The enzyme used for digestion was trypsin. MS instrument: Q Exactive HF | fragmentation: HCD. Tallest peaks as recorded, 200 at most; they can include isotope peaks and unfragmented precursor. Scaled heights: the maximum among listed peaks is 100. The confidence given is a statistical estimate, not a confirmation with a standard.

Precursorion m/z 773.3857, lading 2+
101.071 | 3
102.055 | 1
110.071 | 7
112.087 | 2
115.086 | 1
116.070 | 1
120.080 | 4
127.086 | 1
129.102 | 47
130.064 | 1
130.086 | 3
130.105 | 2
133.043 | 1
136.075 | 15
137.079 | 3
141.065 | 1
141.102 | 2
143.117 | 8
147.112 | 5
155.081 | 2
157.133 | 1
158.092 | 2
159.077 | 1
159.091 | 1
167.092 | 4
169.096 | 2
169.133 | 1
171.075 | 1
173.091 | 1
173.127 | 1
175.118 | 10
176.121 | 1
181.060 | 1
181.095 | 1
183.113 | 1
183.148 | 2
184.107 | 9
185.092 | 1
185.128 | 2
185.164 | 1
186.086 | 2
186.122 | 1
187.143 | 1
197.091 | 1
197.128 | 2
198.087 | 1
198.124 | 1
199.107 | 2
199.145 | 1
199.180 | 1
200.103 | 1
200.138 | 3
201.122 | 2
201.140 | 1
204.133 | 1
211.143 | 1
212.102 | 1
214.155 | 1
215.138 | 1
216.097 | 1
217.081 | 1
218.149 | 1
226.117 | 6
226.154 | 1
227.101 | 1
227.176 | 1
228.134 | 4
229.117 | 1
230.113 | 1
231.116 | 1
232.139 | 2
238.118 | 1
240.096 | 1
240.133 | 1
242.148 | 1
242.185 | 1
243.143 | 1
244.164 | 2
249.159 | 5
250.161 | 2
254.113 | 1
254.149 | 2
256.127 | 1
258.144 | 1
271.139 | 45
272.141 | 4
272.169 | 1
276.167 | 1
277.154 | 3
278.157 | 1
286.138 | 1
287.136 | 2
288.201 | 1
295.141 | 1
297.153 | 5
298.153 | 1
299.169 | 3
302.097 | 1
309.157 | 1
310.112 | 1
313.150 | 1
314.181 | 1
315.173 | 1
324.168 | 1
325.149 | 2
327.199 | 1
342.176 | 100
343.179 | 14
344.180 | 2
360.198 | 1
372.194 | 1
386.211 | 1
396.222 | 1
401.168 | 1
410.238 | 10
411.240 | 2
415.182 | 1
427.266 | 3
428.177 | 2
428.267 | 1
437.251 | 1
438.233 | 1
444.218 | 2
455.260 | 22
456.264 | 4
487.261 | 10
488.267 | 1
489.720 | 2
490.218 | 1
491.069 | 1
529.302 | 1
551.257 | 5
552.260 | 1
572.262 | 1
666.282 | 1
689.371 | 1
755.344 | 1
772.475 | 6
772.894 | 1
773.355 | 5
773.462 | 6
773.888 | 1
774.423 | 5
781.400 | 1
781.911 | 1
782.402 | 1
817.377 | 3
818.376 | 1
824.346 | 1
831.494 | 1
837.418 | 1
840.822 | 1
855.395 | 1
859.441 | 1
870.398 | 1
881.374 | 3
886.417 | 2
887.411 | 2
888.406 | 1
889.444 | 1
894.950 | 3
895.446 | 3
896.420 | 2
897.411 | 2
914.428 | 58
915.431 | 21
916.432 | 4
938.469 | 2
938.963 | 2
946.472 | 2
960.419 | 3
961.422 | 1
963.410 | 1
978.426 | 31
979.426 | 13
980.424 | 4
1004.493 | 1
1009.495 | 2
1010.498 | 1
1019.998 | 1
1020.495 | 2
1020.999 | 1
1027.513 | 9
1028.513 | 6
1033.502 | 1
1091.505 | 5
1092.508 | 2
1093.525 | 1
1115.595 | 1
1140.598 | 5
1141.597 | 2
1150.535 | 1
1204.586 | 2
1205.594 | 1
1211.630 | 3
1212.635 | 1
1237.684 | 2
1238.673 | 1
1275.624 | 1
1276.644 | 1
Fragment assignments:
  112.087 imm. R-NH3
  127.086 internal PG-CO
  129.102 a1
  130.105 a1 M+1
  141.065 internal GT-H2O
  155.081 internal PG
  157.133 internal AL-CO
  158.092 y1-NH3
  159.077 internal GT
  173.091 internal TA
  175.118 y1
  176.121 y1 M+1
  183.148 internal LP-CO
  185.128 internal AL
  186.086 internal NA
  198.087 internal GGT-H2O
  199.180 internal LL-CO
  211.143 internal LP
  212.102 internal PGG
  216.097 internal GGT
  217.081 internal TD
  227.176 internal LL
  232.139 y2
  243.143 a2
  254.113 b2-NH3
  271.139 b2
  272.141 b2 M+1
  299.169 internal NAL
  313.150 internal PGGT
  314.181 a3
  324.168 b3-H2O
  325.149 b3-NH3
  342.176 b3
  343.179 b3 M+1
  344.180 b3 M+2
  386.211 y4-CH4SO
  427.266 a4
  428.177 internal PGGTD
  428.267 a4 M+1
  437.251 b4-H2O
  438.233 b4-NH3
  455.260 b4
  456.264 b4 M+1
  487.261 y5-CH4SO
  488.267 y5-CH4SO M+1
  489.720 y10++
  490.218 y10++ M+1
  551.257 y5
  552.260 y5 M+1
  666.282 y6
  817.377 y9-CH4SO
  818.376 y9-CH4SO M+1
  824.346 y8
  881.374 y9
  914.428 y10-CH4SO
  915.431 y10-CH4SO M+1
  916.432 y10-CH4SO M+2
  960.419 y10-H2O
  961.422 y10-H2O M+1
  978.426 y10
  979.426 y10 M+1
  980.424 y10 M+2
  1027.513 y11-CH4SO
  1028.513 y11-CH4SO M+1
  1091.505 y11
  1092.508 y11 M+1
  1140.598 y12-CH4SO
  1141.597 y12-CH4SO M+1
  1204.586 y12
  1205.594 y12 M+1
  1211.630 y13-CH4SO
  1212.635 y13-CH4SO M+1
  1275.624 y13
Peptide: [+57.0215]-VNALLPGGTDTAM[+15.9949]GR 0.70; alternatively another sequence or form 0.30